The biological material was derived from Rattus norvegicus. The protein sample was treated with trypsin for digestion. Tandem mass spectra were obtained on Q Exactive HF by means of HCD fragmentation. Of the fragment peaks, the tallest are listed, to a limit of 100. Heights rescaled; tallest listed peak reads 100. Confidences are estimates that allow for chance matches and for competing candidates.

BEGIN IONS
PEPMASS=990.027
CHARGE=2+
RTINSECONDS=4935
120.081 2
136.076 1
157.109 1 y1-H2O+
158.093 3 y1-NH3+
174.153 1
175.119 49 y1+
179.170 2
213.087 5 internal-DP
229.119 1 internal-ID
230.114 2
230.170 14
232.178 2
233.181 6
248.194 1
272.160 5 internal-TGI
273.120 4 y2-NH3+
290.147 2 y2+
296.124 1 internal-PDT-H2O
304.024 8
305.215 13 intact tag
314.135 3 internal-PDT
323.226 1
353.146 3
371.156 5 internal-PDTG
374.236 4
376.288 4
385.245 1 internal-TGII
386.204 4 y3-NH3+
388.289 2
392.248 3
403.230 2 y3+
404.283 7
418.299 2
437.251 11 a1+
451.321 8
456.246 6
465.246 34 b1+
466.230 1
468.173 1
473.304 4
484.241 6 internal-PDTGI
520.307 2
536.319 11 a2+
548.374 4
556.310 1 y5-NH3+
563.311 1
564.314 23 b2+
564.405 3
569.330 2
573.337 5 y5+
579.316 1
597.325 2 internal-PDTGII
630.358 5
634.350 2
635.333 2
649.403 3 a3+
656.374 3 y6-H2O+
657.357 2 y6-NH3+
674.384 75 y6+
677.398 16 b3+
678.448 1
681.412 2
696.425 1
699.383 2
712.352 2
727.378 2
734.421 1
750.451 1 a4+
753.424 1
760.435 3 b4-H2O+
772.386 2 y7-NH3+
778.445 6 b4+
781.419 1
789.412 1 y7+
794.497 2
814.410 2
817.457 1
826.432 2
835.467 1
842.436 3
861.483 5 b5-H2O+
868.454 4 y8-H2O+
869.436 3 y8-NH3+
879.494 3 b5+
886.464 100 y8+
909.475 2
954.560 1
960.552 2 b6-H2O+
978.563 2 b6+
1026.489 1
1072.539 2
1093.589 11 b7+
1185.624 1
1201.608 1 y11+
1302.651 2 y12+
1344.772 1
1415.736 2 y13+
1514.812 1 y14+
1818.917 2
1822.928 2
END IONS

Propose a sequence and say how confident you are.
(+304.21)-C(+57.02)VLTTVDPDTGIIDR
Confidence in the match: 0.99

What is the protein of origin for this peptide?
Mitochondrial amidoxime reducing component 2 (Mtarc2, O88994), residues 274 to 288.